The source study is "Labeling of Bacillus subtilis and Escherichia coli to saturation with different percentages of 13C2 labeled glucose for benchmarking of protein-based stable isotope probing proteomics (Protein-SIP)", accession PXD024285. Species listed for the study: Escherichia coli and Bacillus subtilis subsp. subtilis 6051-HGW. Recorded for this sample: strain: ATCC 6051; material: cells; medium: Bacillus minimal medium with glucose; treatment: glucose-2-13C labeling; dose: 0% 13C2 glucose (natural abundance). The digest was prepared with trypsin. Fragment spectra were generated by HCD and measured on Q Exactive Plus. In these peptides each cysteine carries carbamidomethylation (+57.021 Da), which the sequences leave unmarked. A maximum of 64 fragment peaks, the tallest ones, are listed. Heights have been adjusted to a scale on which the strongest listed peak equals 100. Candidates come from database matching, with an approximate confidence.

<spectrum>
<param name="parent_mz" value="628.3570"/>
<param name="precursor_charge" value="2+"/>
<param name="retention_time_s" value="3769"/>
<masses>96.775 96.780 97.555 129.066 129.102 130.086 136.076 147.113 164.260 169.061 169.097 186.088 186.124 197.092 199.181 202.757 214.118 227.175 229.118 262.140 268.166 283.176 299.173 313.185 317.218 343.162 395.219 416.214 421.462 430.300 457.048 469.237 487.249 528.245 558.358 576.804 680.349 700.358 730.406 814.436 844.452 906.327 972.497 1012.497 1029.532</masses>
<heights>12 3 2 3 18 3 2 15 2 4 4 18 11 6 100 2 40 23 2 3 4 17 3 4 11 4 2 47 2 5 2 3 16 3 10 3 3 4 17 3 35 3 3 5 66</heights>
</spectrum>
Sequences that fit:
1) LIGQNGDQLGIK: confident, 99%
Modified residues: none
Calculated monoisotopic mass: 1254.6932 Da
Error: +5.0 ppm
Explained intensity: 60%
Bonds covered: 7 of 11
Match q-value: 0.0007
Protein match: Translation initiation factor IF-3 (infC, P55872)
Species: Bacillus subtilis
Order taken from the database: G3-Q4, G6-D7, G10-I11
Peak assignments:
- 129.102: y1-H2O
- 130.086: y1-NH3
- 147.113: y1
- 186.088: int(GQ)
- 199.181: a2
- 227.175: b2
- 299.173: int(IGQ)
- 317.218: y3
- 430.300: y4
- 558.358: y5
- 730.406: y7
- 844.452: y8
- 1012.497: y10-NH3
- 1029.532: y10